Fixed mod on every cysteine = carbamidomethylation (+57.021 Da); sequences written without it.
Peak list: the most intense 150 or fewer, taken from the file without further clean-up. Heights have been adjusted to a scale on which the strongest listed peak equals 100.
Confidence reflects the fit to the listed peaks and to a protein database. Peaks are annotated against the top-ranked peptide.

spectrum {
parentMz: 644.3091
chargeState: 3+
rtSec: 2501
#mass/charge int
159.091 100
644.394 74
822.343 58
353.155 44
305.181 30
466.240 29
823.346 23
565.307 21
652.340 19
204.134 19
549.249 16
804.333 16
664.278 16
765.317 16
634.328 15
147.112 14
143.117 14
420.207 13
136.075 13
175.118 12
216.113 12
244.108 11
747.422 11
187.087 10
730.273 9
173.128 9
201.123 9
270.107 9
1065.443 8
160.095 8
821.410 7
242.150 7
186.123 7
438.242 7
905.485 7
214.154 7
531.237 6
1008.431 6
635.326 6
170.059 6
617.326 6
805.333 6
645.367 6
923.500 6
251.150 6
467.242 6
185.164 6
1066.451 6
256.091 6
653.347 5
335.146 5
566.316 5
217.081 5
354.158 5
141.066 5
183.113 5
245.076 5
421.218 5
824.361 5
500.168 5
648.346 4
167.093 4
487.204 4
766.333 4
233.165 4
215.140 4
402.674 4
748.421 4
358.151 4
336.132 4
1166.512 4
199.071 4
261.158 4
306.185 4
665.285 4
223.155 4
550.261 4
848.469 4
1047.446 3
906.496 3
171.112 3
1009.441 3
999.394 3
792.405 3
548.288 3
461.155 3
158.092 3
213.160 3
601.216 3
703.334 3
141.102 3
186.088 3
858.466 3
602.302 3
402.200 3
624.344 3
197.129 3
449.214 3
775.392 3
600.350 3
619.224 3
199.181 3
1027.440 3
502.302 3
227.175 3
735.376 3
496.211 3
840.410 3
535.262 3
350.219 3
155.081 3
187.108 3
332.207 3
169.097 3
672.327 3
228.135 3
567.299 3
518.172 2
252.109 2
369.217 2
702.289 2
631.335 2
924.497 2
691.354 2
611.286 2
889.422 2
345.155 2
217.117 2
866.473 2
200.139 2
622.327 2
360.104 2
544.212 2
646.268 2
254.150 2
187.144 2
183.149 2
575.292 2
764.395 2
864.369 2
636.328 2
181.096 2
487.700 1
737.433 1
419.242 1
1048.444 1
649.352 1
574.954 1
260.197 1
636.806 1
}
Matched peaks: 147.112 [y(1)], 204.134 [y(2)], 305.181 [y(3)], 420.207 [y(4)], 549.249 [y(5)], 664.278 [y(6)], 765.317 [y(7)], 822.343 [y(8)], 1008.431 [y(9)], 1065.443 [y(10)], 353.155 [b(3)], 466.240 [b(4)], 565.307 [b(5)], 652.340 [b(6)], 866.473 [b(8)], 923.500 [b(9)], 634.328 [b(12)^2+], 186.123 [y(2)-H2O], 187.108 [y(2)-NH3], 402.200 [y(4)-H2O], 531.237 [y(5)-H2O], 646.268 [y(6)-H2O], 804.333 [y(8)-H2O], 402.674 [y(8)-H2O^2+], 199.071 [b(2)-NH3], 335.146 [b(3)-H2O], 336.132 [b(3)-NH3], 449.214 [b(4)-NH3], 905.485 [b(9)-H2O], 438.242 [a(4)], 624.344 [a(6)], 173.128 [int. SI-CO], 183.113 [int. SI-H2O], 185.164 [int. IV-CO], 187.144 [int. IT-CO], 197.129 [int. IT-H2O], 201.123 [int. SI], 213.160 [int. IV], 215.140 [int. IT], 216.113 [int. GW-CO], 217.081 [int. TD], 223.155 [int. HI-CO], 244.108 [int. GW], 245.076 [int. DE], 251.150 [int. HI], 252.109 [int. NH], 345.155 [int. TGW], 350.219 [int. HIV], 360.104 [int. DED], 159.091 [W immonium], 160.095 [W immonium isotope], 217.117 [int. GW-CO isotope], 306.185 [y(3) isotope], 354.158 [b(3) isotope], 467.242 [b(4) isotope], 566.316 [b(5) isotope], 653.347 [b(6) isotope], 665.285 [y(6) isotope], 805.333 [y(8)-H2O isotope], 823.346 [y(8) isotope], 906.496 [b(9)-H2O isotope], 924.497 [b(9) isotope], 1009.441 [y(9) isotope], 1066.451 [y(10) isotope]
Match: TNHIVSITGWGTDEDTGK
Conf.: 0.99
Modifications: none; Chemical formula: C82H127N23O31; Theoretical neutral mass: 1929.9068 Da; Share of listed intensity explained: 63%; Bond coverage: 14 of 17; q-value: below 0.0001; Protein match: Peptidase C1A papain C-terminal domain-containing protein (PTTT1_LOCUS28111, A0A8J9X7V7); Taxon: Phaeodactylum tricornutum; Measured neutral mass: 1929.905 Da; Residues whose order the peaks leave open: T1-H3, I7-T8

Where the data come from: Sample from Phaeodactylum tricornutum. Sample details: material: cells. The protease here was trypsin. Run on Q Exactive Plus.